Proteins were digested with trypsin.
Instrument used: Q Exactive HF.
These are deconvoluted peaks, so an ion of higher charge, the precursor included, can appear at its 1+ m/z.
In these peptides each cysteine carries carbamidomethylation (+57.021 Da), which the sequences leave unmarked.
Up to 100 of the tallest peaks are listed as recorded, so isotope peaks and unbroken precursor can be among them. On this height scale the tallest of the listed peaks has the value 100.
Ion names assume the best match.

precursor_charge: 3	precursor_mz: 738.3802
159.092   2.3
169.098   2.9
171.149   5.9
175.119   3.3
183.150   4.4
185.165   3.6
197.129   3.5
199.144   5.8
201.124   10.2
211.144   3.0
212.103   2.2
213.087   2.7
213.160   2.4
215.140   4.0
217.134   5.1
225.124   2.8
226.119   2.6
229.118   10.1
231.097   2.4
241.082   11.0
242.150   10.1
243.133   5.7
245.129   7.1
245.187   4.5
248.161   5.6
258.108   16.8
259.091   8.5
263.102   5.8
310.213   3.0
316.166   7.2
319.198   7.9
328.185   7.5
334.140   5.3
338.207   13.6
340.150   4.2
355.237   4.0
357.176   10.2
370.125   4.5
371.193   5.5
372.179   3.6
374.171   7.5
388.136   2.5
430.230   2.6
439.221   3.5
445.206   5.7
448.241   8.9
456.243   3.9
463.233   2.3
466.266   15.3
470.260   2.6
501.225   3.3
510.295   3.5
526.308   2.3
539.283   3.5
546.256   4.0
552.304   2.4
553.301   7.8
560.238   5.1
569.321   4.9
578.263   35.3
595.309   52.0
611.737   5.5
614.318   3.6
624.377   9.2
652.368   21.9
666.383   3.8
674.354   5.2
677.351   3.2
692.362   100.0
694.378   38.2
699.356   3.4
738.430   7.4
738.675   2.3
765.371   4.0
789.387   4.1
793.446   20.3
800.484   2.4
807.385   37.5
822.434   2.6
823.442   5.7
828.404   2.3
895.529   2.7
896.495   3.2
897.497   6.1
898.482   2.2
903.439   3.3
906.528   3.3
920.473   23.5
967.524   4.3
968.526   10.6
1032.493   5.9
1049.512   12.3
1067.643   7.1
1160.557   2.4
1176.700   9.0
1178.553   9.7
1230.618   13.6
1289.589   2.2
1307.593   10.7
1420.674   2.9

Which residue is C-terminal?
Lysine, K.

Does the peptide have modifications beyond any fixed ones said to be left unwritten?
Yes, as follows: cyclisation to pyroglutamate on the N-terminus.

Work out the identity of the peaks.
248.161 y2 +TK, 319.198 y3 +A, 448.241 y4 +E, 692.362 y6 +PF, 807.385 y7 +D, 920.473 y8 +L, 1049.512 y9 +E, 1178.553 y10 +E, 1307.593 y11 +E, 1420.674 y12 +I, 225.124 b2 +[Gln->pyro-Glu]-QL, 338.207 b3 +L, 466.266 b4 +Q, 595.309 b5 +E, 694.378 b6 +V, 793.446 b7 +V, 906.528 b8 +I, 430.230 y4-H2O, 674.354 y6-H2O, 903.439 y8-NH3, 1032.493 y9-NH3, 1160.557 y10-H2O, 1289.589 y11-H2O, 677.351 b6-NH3, 197.129 a2, 310.213 a3, 666.383 a6, 171.149 internal-VV-CO, 185.165 internal-VI-CO, 199.144 internal-VV, 201.124 internal-EV-CO, 213.087 internal-DP, 213.160 internal-VI, 215.140 internal-IE-CO, 217.134 internal-PF-CO, 229.118 internal-EV, 231.097 internal-EE-CO, 241.082 internal-EE-H2O, 242.150 internal-LQ, 243.133 internal-IE, 245.129 internal-PF, 258.108 internal-QE, 259.091 internal-EE, 328.185 internal-EVV, 355.237 internal-LLQ, 357.176 internal-QEV, 370.125 internal-EEE-H2O, 371.193 internal-LQE, 372.179 internal-IEE, 374.171 internal-PFE, 388.136 internal-EEE, 445.206 internal-PFEA, 456.243 internal-QEVV, 470.260 internal-LQEV, 546.256 internal-PFEAT

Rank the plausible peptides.
[Gln->pyro-Glu]-QLLQEVVIEEELDPFEATK
How sure: near certain, 99%
Runners-up: none

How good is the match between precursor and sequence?
Compared with the calculated m/z (738.3790), the error amounts to +1.7 ppm.

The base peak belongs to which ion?
For m/z 692.362, the assignment is y6: the last 6 residues (PFEATK), charge 1+.

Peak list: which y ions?
y2, y3, y4, y6, y7, y8, y9, y10, y11 and y12.

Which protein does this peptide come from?
Fatty acid synthase subunit alpha (SMACR_00841, A0A8S8ZM27), residues 645 to 663.